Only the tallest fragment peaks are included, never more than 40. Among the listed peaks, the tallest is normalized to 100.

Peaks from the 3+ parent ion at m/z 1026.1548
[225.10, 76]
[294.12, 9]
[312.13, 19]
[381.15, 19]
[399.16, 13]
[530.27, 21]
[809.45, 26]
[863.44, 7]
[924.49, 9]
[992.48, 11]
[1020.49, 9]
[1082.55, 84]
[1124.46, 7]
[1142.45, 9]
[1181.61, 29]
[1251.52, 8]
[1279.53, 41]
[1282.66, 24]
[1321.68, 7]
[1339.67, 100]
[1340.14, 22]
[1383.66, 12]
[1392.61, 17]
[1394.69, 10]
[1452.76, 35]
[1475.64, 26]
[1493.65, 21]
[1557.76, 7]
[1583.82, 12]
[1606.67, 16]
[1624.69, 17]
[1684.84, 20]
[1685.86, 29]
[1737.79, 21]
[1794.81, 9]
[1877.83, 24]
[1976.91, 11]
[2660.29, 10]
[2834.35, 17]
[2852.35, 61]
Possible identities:
- SHSSPEESETAHITMLGTVGTDSYGTLLR (0.99)
Chemical formula: C129H206N36O49S
Monoisotopic mass: 3075.4455 Da
Error: -1.0 ppm
Backbone bonds with an ion: 14 of 28
Source protein: Ribokinase (SMACR_01807, A0A8S9A899)
Precursor neutral mass: 3075.443 Da
Residues the ladder does not order: S1-H2, P5-A11, G20-T21, S23-R29
Peaks accounted for:
225.10  b2
294.12  b3-H2O
312.13  b3
381.15  b4-H2O
399.16  b4
809.45  y7
924.49  y8
1020.49  p-NH3³⁺
1082.55  y10
1124.46  b11-H2O
1142.45  b11
1181.61  y11
1251.52  a12
1279.53  b12
1282.66  y12
1321.68  y13-H2O
1339.67  y13
1392.61  b13
1452.76  y14
1475.64  b14-H2O
1493.65  b14
1583.82  y15
1606.67  b15-H2O
1624.69  b15
1684.84  y16
1685.86  y16 iso1
1737.79  b16
1794.81  b17
1877.83  b18-H2O
1976.91  b19-H2O
2660.29  y25-H2O
2834.35  y27-H2O
2852.35  y27
Likely co-fragmented peptide: FAGGYYTTTVEGYIPSNGR [z=2] - y5 530.27, y8 863.44, y9 992.48, y13 1394.69, y14 1557.76

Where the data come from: Sample organism: Sordaria macrospora. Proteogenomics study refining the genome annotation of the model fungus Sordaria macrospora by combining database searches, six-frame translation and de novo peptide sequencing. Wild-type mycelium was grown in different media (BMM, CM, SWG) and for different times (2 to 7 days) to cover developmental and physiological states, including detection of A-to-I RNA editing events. Sample conditions: strain: R19027 (wild type); genotype: wild type; genome: PRJNA391581; material: mycelium; time: 7 days; medium: BMM liquid medium; method: trypsin digestion, pH 8. The protease here was trypsin.